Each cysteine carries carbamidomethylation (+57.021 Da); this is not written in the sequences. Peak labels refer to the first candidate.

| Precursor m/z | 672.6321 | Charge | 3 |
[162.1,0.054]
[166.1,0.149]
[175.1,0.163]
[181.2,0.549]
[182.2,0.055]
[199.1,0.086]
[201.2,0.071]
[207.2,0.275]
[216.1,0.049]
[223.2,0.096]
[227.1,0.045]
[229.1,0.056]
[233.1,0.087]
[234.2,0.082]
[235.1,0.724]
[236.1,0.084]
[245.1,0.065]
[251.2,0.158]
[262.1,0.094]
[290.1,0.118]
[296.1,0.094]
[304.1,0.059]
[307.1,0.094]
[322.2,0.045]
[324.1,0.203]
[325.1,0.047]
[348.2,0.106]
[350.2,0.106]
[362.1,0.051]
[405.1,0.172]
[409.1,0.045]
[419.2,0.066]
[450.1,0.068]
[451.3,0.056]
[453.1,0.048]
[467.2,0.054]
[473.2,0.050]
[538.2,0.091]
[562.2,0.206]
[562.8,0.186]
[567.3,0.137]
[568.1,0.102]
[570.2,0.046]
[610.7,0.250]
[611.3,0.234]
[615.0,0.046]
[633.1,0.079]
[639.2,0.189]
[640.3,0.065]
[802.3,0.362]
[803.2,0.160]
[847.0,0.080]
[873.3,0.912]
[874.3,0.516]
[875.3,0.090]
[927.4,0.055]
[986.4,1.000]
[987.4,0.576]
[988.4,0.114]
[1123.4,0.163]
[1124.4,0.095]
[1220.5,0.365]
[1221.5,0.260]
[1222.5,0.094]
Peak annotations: {"175.1": "y1", "304.1": "y2", "467.2": "y3", "538.2": "y4", "639.2": "y5", "802.3": "y6", "873.3": "y7", "986.4": "y8", "1123.4": "y9", "562.2": "y9++", "1220.5": "y10", "610.7": "y10++", "847.0": "y14++", "453.1": "b3", "450.1": "y3-NH3", "640.3": "y5 isotope", "803.2": "y6 isotope", "874.3": "y7 isotope", "987.4": "y8 isotope", "1124.4": "y9 isotope", "1221.5": "y10 isotope"}
Assignment: YCEDLDPHLAYTAYER, secure, 99%
Mods: only the fixed ones | Molecular formula: C89H126N22O30S | Calculated monoisotopic mass: 2014.8731 Da | Explained intensity: 52% | Bonds covered: 12 of 15 | Neutral mass: 2014.874 Da

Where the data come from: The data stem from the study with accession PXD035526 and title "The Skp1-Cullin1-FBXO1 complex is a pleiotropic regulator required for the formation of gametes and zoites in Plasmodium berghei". The analysed material came from Plasmodium berghei anka. The sample: strain: ANKA; extract: anti-HA co-immunoprecipitation. Fragment tolerance: 0.5 m/z.